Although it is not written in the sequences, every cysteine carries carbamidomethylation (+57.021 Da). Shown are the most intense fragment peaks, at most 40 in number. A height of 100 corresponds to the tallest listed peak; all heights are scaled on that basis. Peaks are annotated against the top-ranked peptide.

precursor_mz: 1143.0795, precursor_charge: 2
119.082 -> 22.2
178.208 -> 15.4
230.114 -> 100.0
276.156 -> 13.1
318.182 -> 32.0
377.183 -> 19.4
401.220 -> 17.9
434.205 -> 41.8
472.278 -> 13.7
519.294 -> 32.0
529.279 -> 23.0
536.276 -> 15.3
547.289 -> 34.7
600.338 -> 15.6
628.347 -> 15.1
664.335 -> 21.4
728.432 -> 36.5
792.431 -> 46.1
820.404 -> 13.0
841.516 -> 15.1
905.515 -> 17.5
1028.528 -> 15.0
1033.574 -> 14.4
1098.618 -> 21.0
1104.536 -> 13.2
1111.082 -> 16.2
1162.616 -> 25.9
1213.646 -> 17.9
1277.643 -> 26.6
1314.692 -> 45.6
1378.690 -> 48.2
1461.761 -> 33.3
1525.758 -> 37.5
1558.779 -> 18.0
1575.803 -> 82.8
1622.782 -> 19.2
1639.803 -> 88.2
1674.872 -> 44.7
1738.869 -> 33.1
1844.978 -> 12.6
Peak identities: 276.156: y2 +EK, 536.276: y4 +M[+15.9949]I, 664.335: y5 +Q, 792.431: y6 +K, 905.515: y7 +I, 1033.574: y8 +Q, 1162.616: y9 +E, 1277.643: y10 +D, 1378.690: y11 +T, 1525.758: y12 +F, 1639.803: y13 +N, 820.404: y13^2+, 1738.869: y14 +V, 1028.528: y17^2+ +FGL, 230.114: b2 +TQ, 377.183: b3 +F, 434.205: b4 +G, 547.289: b5 +L, 472.278: y4-CH4SO, 600.338: y5-CH4SO, 728.432: y6-CH4SO, 841.516: y7-CH4SO, 1098.618: y9-CH4SO, 1213.646: y10-CH4SO, 1314.692: y11-CH4SO, 1461.761: y12-CH4SO, 1575.803: y13-CH4SO, 1622.782: y13-NH3, 1674.872: y14-CH4SO, 1844.978: y16-CH4SO, 529.279: b5-H2O, 628.347: b6-H2O, 519.294: a5, 1111.082: precursor-CH4SO^2+, 318.182: FGL internal
First choice: TQFGLVNFTDEQIKQM[+15.9949]IEK
ID confidence: 99%
Modifications: oxidation on M16
Calculated monoisotopic mass: 2284.1409 Da
Error: +1.5 ppm
Explained intensity: 93%
Cleavages seen: 15 of 18
Neutral mass: 2284.144 Da
Residues whose order the peaks leave open: T1-Q2, M16-I17, E18-K19

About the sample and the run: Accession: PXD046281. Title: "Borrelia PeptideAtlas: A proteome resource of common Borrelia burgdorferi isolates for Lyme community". The origin of the sample is Borreliella burgdorferi. Sample conditions: run type: fraction series; strain: B31-5A4; extract: total proteome, high pH reversed-phase fractionation; fraction: fraction 7.